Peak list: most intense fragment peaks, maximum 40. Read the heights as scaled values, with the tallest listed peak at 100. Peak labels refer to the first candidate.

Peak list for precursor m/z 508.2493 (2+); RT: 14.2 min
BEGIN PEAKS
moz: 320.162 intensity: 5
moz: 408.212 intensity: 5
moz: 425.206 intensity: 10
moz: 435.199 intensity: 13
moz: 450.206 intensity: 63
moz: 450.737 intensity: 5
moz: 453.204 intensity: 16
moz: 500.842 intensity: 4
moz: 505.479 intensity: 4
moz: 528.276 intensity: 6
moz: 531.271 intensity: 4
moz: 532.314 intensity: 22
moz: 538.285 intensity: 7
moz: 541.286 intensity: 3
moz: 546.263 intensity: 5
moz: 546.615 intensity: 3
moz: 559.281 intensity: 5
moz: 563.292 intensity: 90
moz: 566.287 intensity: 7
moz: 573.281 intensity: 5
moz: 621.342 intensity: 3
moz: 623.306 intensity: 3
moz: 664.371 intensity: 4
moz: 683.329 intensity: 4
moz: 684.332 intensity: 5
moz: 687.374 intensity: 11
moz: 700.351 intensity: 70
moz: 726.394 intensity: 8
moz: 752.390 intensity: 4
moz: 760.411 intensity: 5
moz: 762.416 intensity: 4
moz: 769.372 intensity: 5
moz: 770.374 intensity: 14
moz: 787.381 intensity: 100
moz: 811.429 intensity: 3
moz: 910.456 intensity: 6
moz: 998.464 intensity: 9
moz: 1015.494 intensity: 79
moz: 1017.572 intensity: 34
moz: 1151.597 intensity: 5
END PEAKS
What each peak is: 450.206 (y4), 563.292 (y5 +I), 700.351 (y6 +H), 787.381 (y7 +S), 450.737 (y8²⁺ +I), 453.204 (b4), 566.287 (b5 +I), 623.306 (b6 +G), 546.263 (y5-NH3), 683.329 (y6-NH3), 769.372 (y7-H2O), 435.199 (b4-H2O), 425.206 (a4), 538.285 (a5), 1015.494 (precursor)
Sequence: DISHIGSMR (firm)
Precursor mass error: -7.5 ppm; Cleavages seen: 6 of 8; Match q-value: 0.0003

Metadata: Material from Homo sapiens was analysed. Recorded for this sample: material: pleural effusion cells; clinical group: epithelioid malignant pleural mesothelioma; extract: HLA class I peptides (W6/32 immunoprecipitation). The peptides were analyzed without enzymatic digestion. The measurements were made on Bruker Daltonics timsTOF series.